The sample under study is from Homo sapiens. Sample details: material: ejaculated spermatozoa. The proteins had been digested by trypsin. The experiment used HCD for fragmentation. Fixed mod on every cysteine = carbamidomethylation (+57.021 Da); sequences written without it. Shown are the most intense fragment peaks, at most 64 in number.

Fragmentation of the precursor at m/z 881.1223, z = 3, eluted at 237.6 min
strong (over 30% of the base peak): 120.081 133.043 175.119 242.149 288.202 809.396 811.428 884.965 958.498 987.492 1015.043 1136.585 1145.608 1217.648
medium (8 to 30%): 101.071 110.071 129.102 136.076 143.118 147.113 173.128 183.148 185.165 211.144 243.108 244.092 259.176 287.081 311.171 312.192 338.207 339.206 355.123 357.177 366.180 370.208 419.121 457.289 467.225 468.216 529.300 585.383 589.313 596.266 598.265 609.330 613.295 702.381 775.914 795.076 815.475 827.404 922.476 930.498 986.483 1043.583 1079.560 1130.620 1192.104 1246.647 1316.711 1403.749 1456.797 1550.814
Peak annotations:
* 175.119 = y1 +R
* 457.289 = y4 +GPK
* 585.383 = y5 +K
* 815.475 = y7 +TE
* 930.498 = y8 +D
* 1043.583 = y9 +L
* 1130.620 = y10 +S
* 1217.648 = y11 +S
* 609.330 = y11++
* 1316.711 = y12 +V
* 1403.749 = y13 +S
* 702.381 = y13++
* 1550.814 = y14 +F
* 775.914 = y14++
* 811.428 = y15++ +A
* 884.965 = y16++ +F
* 958.498 = y17++ +F
* 1015.043 = y18++ +L
* 1079.560 = y19++ +E
* 1136.585 = y20++ +N
* 242.149 = b3 +AGL
* 370.208 = b4 +Q
* 613.295 = b6 +NE
* 1192.104 = y21-NH3++
* 467.225 = b5-NH3
* 596.266 = b6-NH3
* 101.071 = a2
* 243.108 = internal QN
* 244.092 = internal NE
* 357.177 = internal NEL
* 366.180 = internal FFA
* 120.081 = F immonium
ID: AGLQNELFFAFSVSSLDTEKGPKR (99%)
Modified residues: none | Elemental formula: C119H185N31O37 | Cleavages seen: 18 of 23 | Protein match: Zona pellucida-binding protein 1 (ZPBP, Q9BS86) | Residues: 224-247 | Protein's organism: Homo sapiens | Measured neutral mass: 2640.345 Da